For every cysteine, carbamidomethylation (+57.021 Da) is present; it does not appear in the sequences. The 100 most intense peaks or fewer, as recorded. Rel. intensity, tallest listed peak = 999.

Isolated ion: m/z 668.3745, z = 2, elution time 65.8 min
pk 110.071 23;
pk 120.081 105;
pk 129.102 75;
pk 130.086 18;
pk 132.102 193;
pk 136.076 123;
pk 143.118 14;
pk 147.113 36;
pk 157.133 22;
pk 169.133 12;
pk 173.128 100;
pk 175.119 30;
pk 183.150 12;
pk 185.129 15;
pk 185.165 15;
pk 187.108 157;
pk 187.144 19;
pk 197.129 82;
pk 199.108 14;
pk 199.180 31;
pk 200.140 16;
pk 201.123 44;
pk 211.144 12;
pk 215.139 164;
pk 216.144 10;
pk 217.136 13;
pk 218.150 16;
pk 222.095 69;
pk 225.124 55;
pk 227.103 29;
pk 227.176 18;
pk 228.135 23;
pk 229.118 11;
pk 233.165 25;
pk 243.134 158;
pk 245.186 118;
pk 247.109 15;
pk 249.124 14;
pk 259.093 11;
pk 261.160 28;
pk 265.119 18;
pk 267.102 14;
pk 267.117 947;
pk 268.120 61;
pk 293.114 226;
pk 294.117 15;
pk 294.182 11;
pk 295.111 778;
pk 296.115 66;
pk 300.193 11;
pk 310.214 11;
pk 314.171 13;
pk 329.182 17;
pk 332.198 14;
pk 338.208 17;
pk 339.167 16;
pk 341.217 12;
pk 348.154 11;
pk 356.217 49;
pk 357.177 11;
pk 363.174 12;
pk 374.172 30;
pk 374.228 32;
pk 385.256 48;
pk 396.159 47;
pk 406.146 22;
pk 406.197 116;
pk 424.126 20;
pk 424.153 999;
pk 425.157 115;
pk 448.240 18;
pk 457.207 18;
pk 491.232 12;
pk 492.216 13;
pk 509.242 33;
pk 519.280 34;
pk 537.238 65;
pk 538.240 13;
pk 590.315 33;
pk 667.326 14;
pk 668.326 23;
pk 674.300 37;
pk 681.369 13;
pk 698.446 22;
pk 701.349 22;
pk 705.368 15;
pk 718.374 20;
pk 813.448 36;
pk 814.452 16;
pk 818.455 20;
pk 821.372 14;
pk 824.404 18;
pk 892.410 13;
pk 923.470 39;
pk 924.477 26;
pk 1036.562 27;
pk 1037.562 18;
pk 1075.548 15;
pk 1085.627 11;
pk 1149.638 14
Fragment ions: 110.071 H immonium; 120.081 F immonium; 187.108 y2; 300.193 y3; 824.404 b8; 923.470 b9; 924.477 b9 iso1; 1036.562 b10; 1037.562 b10 iso1; 1149.638 b11
Match: AFPHNSIGVILPA (doubtful, 30%)
Measured neutral mass: 1334.734 Da

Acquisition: Proteins were proteolysed with trypsin. Instrument: Orbitrap Exploris 480 (fragmentation by HCD).